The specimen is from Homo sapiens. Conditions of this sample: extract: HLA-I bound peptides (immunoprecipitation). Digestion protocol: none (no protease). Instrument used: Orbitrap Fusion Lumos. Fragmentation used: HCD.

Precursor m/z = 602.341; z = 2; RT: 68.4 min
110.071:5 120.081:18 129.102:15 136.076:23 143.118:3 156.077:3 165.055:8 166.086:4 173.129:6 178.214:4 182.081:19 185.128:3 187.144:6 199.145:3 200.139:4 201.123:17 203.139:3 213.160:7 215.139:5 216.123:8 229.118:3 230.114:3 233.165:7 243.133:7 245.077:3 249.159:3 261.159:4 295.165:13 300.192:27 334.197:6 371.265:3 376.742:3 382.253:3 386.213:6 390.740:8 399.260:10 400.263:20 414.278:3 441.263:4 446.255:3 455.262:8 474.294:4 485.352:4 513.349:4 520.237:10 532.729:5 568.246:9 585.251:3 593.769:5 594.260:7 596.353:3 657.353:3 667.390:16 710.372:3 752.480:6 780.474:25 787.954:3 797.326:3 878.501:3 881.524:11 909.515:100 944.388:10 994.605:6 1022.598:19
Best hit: TQRPIALELY
Estimated confidence: secure
Elemental formula: C55H90N14O16
Monoisotopic mass: 1202.6659 Da
Explained intensity: 51%
Residues the ladder does not order: T1-Q2, P4-I5
Peak identities:
m/z 182.081: y1
m/z 295.165: y2
m/z 230.114: b2
m/z 386.213: b3
m/z 596.353: b5
m/z 667.390: b6
m/z 334.197: b6^2
m/z 780.474: b7
m/z 390.740: b7^2
m/z 909.515: b8
m/z 455.262: b8^2
m/z 1022.598: b9
m/z 446.255: b8-H2O^2
m/z 752.480: a7
m/z 881.524: a8
m/z 994.605: a9
m/z 185.128: internal IA
m/z 215.139: internal LE-CO
m/z 243.133: internal LE
m/z 136.076: imm(Y)